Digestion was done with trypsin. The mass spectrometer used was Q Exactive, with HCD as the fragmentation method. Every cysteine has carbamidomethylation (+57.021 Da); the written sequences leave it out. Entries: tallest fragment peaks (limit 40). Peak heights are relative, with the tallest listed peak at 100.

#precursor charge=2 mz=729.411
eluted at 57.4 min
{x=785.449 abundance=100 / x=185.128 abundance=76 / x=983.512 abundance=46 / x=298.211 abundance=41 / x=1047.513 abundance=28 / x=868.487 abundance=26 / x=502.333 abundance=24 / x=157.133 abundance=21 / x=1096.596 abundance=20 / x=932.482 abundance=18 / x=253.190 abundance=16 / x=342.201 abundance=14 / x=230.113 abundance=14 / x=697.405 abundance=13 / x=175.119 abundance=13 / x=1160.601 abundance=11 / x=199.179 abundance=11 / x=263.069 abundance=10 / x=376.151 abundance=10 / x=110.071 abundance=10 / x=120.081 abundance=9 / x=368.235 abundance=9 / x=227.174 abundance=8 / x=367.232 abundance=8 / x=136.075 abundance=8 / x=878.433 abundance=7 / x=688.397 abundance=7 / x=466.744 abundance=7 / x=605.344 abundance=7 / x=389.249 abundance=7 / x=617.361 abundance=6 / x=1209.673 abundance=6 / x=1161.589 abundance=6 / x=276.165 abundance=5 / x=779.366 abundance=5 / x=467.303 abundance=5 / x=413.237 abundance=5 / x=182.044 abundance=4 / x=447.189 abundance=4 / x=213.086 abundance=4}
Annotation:
175.119  y1 +R
276.165  y2 +T
389.249  y3 +L
502.333  y4 +L
617.361  y5 +D
688.397  y6 +A
785.449  y7 +P
932.482  y8 +M[+15.9949]
466.744  y8 2+
1047.513  y9 +D
1160.601  y10 +L
185.128  b2 +IA
298.211  b3 +L
868.487  y8-CH4SO
983.512  y9-CH4SO
1096.596  y10-CH4SO
1209.673  y11-CH4SO
157.133  a2
697.405  parent-CH4SO 2+
199.179  LL-CO internal
227.174  LL internal
263.069  DM[+15.9949] internal
342.201  LLD internal
376.151  LDM[+15.9949] internal
413.237  ALLD internal
Hits:
#1 IALLDM[+15.9949]PADLLTR: high
Modifications: oxidation on M6 | Elemental formula: C64H112N16O20S | Theoretical neutral mass: 1456.7960 Da | Share of listed intensity explained: 82% | Bond coverage: 11 of 12 | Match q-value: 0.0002